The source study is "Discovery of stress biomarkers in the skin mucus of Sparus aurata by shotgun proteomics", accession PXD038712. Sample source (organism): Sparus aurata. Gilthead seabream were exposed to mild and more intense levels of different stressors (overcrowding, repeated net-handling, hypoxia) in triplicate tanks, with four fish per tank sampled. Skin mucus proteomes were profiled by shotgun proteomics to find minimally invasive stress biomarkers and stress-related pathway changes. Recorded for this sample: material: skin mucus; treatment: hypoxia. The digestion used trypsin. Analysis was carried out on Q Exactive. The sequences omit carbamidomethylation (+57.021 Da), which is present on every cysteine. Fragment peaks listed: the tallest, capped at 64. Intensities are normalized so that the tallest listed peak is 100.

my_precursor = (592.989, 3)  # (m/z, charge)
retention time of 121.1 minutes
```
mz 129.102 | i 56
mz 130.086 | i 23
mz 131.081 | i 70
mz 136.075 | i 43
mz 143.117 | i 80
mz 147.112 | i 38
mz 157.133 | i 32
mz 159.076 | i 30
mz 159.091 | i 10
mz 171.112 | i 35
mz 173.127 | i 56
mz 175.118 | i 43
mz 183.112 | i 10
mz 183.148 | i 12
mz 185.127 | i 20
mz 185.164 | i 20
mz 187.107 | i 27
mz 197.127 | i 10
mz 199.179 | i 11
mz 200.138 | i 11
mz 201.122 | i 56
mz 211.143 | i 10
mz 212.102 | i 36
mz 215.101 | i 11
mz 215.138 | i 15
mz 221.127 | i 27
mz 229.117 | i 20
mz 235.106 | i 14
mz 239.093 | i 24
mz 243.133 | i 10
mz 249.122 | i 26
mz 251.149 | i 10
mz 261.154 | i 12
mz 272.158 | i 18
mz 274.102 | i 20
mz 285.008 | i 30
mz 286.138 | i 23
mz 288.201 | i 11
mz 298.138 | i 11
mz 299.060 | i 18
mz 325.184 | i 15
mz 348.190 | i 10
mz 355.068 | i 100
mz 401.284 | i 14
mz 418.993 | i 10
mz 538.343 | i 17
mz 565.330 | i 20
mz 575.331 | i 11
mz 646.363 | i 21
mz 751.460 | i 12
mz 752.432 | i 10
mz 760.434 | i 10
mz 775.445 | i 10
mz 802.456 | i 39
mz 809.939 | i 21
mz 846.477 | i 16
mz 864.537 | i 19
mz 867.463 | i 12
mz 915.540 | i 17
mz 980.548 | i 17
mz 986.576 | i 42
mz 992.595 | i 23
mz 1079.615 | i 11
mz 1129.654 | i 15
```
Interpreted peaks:
175.118: y1
288.201: y2
401.284: y3
538.343: y4
751.460: y6
864.537: y7
992.595: y8
1129.654: y9
565.330: y9++
752.432: y12++
809.939: y13++
159.076: b2
274.102: b3
131.081: a2
Proposed peptide: SADFNLHQLNVHLLR
Confidence: very strong, 99%
PTMs: none
Calculated mass: 1775.9431 Da
Cleavages seen: 10 of 14
Measured neutral mass: 1775.945 Da
Stretches of unproven order: S1-A2, F4-L6, N10-V11